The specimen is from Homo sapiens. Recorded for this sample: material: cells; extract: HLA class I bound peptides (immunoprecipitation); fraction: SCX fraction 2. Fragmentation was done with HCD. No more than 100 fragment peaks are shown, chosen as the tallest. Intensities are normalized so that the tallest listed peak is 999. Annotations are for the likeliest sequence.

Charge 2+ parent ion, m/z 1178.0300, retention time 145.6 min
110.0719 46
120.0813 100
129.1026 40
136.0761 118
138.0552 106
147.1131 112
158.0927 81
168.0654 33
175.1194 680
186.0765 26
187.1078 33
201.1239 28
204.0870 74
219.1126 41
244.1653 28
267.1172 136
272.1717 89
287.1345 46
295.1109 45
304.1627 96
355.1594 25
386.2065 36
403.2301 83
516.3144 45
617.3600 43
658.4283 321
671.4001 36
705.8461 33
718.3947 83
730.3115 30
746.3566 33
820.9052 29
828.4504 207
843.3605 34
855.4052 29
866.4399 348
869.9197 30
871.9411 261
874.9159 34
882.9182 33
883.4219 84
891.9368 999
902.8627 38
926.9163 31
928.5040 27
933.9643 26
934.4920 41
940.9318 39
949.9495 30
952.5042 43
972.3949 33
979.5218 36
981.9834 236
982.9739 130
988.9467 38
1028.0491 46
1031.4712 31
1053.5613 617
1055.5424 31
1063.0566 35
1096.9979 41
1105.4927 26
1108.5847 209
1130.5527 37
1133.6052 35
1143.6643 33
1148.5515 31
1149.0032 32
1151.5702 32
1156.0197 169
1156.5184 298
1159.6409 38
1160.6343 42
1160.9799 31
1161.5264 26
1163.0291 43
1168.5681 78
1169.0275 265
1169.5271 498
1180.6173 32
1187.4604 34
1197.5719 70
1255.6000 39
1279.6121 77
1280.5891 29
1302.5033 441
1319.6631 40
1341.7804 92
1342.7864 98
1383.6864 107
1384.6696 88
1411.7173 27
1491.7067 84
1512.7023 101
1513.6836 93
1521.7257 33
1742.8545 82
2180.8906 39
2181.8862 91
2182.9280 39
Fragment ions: y1 +R (175.12), y2 +E (304.16), y3 +V (403.23), y4 +L (516.31), y5 +T (617.36), y8 +SFT (952.50), y9 +T (1053.56), y10 +D (1168.57), y12 +SQ (1383.69), y13 +E (1512.70), y15++ +NR (891.94), b2 +YM (295.11), b6 (843.36), b7 +E (972.39), b9 +SQ (1187.46), b10 +D (1302.50), y1-NH3 (158.09), y2-NH3 (287.13), y3-NH3 (386.21), y8-H2O (934.49), y10-NH3 (1151.57), y11-NH3 (1279.61), y15-H2O++ (882.92), y15-NH3++ (883.42), y16-NH3++ (940.93), a2 (267.12), precursor-H2O++ (1169.03), precursor-NH3++ (1169.53), immonium F (120.08), immonium Y (136.08)
What it could be: {"YMYDNRESQDTSFTTLVER": "confident"}
Modified residues: none
Calculated monoisotopic mass: 2354.0485 Da
Precursor mass error: -1.3 ppm
Bonds covered: 12 of 18
Protein match: Glutamine--fructose-6-phosphate aminotransferase [isomerizing] 1 (GFPT1, Q06210)
Location: 158-176
Species: Homo sapiens
Observed mass: 2354.045 Da
Order not fixed by the main ion series: Y1-M2, Y3-D4, N5-R6, S8-Q9, S12-T14